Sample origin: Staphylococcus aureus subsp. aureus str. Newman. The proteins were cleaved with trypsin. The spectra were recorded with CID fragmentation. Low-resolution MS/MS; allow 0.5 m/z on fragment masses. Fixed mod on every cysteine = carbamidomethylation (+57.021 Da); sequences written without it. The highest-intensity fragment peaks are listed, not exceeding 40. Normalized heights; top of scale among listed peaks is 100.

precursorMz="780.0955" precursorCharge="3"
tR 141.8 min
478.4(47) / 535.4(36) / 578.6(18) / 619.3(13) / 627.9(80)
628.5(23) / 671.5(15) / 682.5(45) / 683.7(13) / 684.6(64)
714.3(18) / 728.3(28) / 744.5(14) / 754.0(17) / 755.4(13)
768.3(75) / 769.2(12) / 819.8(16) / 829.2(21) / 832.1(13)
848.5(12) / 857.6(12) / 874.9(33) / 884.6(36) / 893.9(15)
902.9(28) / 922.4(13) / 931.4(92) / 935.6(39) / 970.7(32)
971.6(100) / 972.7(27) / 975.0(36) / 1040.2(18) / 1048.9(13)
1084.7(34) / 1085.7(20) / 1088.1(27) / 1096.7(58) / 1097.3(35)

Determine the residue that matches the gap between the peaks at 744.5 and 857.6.
Measured gap 113.1 versus residue mass 113.1: a match to leucine or isoleucine (L/I).

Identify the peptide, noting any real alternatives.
{"SNSKDIVLIGAGVLSTTFGSMLK": "firm"}

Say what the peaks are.
971.6 [y9] | 931.4 [b19++] | 627.9 [b13++] | 684.6 [b14++] | 1096.7 [b22++] | 478.4 [y4] | 682.5 [y6] | 884.6 [y8] | 975.0 [b20++] | 535.4 [y5] | 1084.7 [y10] | 970.7 [b9] | 728.3 [b15++] | 902.9 [b18++] | 972.7 [y9 isotope] | 829.2 [b17++] | 1085.7 [y10 isotope] | 1040.2 [b21++] | 578.6 [b12++] | 744.5 [b7] | 683.7 [y6 isotope] | 857.6 [b8]